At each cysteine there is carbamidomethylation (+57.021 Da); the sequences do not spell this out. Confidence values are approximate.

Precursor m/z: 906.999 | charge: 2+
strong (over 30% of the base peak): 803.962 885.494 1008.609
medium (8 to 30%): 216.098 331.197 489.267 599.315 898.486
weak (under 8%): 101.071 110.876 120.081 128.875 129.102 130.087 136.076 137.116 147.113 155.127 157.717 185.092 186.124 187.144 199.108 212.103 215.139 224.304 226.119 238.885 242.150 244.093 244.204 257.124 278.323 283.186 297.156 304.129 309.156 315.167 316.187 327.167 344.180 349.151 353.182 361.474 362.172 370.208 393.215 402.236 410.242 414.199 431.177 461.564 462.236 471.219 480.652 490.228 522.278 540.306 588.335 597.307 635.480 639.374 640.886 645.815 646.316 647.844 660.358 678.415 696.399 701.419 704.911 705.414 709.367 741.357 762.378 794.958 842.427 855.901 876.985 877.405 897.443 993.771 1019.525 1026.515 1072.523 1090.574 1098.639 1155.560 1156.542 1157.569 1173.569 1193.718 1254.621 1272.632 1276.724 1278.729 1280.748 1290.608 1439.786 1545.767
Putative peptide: (+43.01)-YPTQSGKPPLLVSAPSK
Confidence: 99%
PTMs: carbamylation on the N-terminus
Chemical formula: C82H133N21O25
Share of listed intensity explained: 53%
Cleavages seen: 12 of 16
Protein: ATP-dependent RNA helicase DDX24 (DDX24, Q9GZR7)
Protein positions: 809-825
Taxon: Homo sapiens
Residues the ladder does not order: G6-K7, P8-L10, P15-S16
Marked peaks: 101.07: imm. Q, 129.10: y1-H2O, 130.09: y1-NH3, 136.08: imm. Y, 147.11: y1, 185.09: int. PS, 186.12: int. GK, 199.11: int. PT, 216.10: int. QS, 304.13: b2, 309.16: int. PTQ-H2O, 327.17: int. PTQ, 331.20: y3, 370.21: int. SGKP, 402.24: y4, 414.20: int. PTQS, 471.22: int. PTQSG, 489.27: y5, 588.34: y6, 599.32: int. PTQSGK, 640.89: y13++, 696.40: y14-NH3++, 701.42: y7, 704.91: y14++, 705.41: y14++ M+1, 794.96: y16-H2O++, 803.96: y16++, 898.49: parent-NH3++, 1008.61: y10, 1193.72: y12, 1280.75: y13

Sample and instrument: The material is from Homo sapiens. Sample details: material: cells; strain: 143B.TK- and its rho0 derivative (mixed); method: SILAC labelling, Q Exactive; silac mix: rho0 cells versus parental 143B.TK- cells. The protease here was trypsin. The peptide ions were fragmented by HCD.